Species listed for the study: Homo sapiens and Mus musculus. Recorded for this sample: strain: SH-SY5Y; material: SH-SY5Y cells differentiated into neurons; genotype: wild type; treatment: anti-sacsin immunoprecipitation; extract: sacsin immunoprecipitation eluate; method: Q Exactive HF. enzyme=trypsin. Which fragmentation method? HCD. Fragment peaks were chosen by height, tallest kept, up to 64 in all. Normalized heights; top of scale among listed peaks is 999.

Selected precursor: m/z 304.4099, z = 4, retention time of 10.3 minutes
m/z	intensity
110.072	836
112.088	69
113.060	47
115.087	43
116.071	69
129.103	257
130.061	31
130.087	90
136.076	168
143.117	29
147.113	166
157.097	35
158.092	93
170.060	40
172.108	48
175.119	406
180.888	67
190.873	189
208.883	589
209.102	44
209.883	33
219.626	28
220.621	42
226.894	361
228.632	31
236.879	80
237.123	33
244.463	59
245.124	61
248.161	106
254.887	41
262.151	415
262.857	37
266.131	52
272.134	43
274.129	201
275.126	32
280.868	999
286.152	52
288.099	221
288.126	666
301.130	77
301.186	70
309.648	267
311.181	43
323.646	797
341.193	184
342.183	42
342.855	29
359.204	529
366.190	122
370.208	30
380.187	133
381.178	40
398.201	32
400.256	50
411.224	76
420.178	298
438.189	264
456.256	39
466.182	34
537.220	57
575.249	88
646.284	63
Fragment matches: y1 +R at 175.119 | y2 +S at 262.151 | y3 +P at 359.204 | y4 +P at 456.256 | y4²⁺ at 228.632 | b2 +HY at 301.130 | b3 +H at 438.189 | b4 +H at 575.249 | b4²⁺ at 288.126 | b5 +A at 646.284 | b5²⁺ at 323.646 | b6²⁺ +L at 380.187 | y1-NH3 at 158.092 | y2-NH3 at 245.124 | y3-H2O at 341.193 | y4-H2O²⁺ at 219.626 | b3-H2O at 420.178 | int HA at 209.102 | int HH at 275.126 | imm(H) at 110.072 | imm(R-NH3) at 112.088 | imm(Y) at 136.076
Putative peptide: HYHHALPPSR
Reliability: 0.99
Molecular formula: C55H79N19O13 | Calculated monoisotopic mass: 1213.6105 Da | Mass error: +0.0 ppm | Source protein: Neurosecretory protein VGF (VGF, O15240) | Protein positions: 565-574 | Species: Homo sapiens | Residues whose order the peaks leave open: H1-Y2